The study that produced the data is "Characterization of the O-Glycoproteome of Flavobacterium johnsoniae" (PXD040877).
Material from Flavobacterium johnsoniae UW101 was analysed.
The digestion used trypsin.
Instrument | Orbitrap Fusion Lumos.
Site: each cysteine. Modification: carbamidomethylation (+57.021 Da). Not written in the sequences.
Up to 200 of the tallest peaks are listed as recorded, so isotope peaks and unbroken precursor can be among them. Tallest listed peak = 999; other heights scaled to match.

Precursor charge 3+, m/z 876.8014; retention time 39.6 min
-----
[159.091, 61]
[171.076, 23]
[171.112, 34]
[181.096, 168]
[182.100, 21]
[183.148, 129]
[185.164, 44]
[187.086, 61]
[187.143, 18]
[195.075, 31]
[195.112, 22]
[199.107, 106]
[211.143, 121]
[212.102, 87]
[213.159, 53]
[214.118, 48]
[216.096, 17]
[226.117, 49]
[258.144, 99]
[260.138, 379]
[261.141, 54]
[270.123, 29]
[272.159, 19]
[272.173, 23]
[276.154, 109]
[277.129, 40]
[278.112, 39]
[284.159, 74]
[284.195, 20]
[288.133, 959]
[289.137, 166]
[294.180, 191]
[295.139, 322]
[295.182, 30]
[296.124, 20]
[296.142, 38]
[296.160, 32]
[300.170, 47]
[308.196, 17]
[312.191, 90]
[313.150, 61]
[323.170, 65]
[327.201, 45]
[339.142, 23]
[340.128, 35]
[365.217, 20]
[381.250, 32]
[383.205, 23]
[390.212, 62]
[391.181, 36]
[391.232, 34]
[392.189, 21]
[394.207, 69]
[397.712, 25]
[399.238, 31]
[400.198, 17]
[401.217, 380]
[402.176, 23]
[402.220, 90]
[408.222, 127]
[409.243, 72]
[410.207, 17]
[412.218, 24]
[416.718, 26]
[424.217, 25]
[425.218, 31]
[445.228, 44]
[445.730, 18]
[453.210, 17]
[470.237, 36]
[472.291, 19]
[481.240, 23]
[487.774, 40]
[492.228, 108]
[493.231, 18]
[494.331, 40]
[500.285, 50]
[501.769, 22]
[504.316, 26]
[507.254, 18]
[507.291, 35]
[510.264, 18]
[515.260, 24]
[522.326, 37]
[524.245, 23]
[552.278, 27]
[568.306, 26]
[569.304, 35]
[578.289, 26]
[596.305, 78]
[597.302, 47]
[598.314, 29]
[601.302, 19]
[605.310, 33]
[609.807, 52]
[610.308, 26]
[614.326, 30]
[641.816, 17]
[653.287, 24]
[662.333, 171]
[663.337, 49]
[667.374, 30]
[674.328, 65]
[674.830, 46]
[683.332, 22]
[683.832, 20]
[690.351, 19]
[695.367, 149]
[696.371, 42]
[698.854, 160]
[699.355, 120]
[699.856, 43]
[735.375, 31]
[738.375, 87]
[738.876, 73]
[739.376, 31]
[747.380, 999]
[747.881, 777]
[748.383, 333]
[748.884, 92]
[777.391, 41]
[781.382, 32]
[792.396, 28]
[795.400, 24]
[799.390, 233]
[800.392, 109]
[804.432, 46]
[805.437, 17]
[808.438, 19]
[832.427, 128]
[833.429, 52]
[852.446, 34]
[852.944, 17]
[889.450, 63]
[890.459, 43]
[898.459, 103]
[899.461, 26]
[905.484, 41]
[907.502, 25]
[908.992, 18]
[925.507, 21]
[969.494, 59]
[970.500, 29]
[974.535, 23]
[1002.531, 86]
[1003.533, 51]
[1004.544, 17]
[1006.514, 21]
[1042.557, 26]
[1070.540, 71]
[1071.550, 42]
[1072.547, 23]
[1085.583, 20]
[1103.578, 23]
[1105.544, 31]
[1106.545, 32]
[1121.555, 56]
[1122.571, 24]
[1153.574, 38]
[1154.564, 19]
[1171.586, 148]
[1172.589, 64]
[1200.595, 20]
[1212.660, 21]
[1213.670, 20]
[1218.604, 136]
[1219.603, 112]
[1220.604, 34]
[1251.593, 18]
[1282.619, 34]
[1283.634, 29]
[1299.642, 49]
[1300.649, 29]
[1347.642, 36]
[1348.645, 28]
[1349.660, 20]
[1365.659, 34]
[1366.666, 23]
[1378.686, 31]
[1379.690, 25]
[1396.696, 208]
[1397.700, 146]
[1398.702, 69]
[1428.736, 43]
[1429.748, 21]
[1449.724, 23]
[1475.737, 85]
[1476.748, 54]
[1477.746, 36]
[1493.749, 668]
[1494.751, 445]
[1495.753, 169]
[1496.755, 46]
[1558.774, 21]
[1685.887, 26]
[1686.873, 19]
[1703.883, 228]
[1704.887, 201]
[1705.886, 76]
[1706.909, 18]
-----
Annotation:
- immonium W, 159.091
- AV internal, 171.112
- PT-18 internal, 181.096
- PT-18 internal M+1, 182.100
- IP-28 internal, 183.148
- LV-28 internal, 185.164
- y3-18(2+), 187.086
- PP internal, 195.112
- PT internal, 199.107
- IP internal, 211.143
- NP internal, 212.102
- LV internal, 213.159
- VN internal, 214.118
- PQ internal, 226.117
- y2-18, 258.144
- a2, 260.138
- a2 M+1, 261.141
- b2-18, 270.123
- TAV internal, 272.159
- WL-28 internal, 272.173
- y2, 276.154
- b2, 288.133
- b2 M+1, 289.137
- PTI-18 internal, 294.180
- NPT-18 internal, 295.139
- PTI-18 internal M+1, 295.182
- NPT-18 internal M+1, 296.142
- WL internal, 300.170
- PIP internal, 308.196
- PTI internal, 312.191
- NPT internal, 313.150
- PPQ internal, 323.170
- LVN internal, 327.201
- b3-18, 383.205
- y3, 391.181
- WLV internal, 399.238
- y7(2+), 400.198
- b3, 401.217
- b3 M+1, 402.220
- PTIP internal, 409.243
- VNPT internal, 412.218
- PPQT internal, 424.217
- a4, 472.291
- y4, 492.228
- y4 M+1, 493.231
- b4, 500.285
- PTIPI internal, 522.326
- PPQTTA internal, 596.305
- PQTTAV internal, 598.314
- y5, 605.310
- b5, 614.326
- y12-17(2+), 641.816
- y6, 662.333
- y6 M+1, 663.337
- y13(2+), 698.854
- y13(2+) M+1, 699.355
- y13(2+) M+2, 699.856
- y14-18(2+), 738.375
- y14-18(2+) M+1, 738.876
- y14-18(2+) M+2, 739.376
- y14(2+), 747.380
- y14(2+) M+1, 747.881
- y14(2+) M+2, 748.383
- y14(2+) M+3, 748.884
- y7-18, 781.382
- b7-17, 795.400
- y7, 799.390
- y7 M+1, 800.392
- y16(2+), 852.446
- y16(2+) M+1, 852.944
- y8, 898.459
- y8 M+1, 899.461
- b8-18, 907.502
- y17(2+), 908.992
- b8, 925.507
- y9, 969.494
- y9 M+1, 970.500
- y10, 1070.540
- y10 M+1, 1071.550
- y10 M+2, 1072.547
- y11-18, 1153.574
- y11, 1171.586
- y11 M+1, 1172.589
- y12-17, 1282.619
- y12, 1299.642
- y12 M+1, 1300.649
- y13-18, 1378.686
- y13-18 M+1, 1379.690
- y13, 1396.696
- y13 M+1, 1397.700
- y13 M+2, 1398.702
- y14-18, 1475.737
- y14-18 M+1, 1476.748
- y14-18 M+2, 1477.746
- y14, 1493.749
- y14 M+1, 1494.751
- y14 M+2, 1495.753
- y14 M+3, 1496.755
- y16-18, 1685.887
- y16, 1703.883
- y16 M+1, 1704.887
- y16 M+2, 1705.886
Sequence: TWLVNPTIPIPPQTTAVHGITDEK (prob. 99%)
PTMs: none; Intensity explained: 77%; Source protein: Exonuclease, RNase T and DNA polymerase III (Fjoh_4987, A5F9Y6); Residues: 44-67; Neutral mass: 2627.382 Da; Order not fixed by the main ion series: T1-W2, P6-T7, P9-I10, E23-K24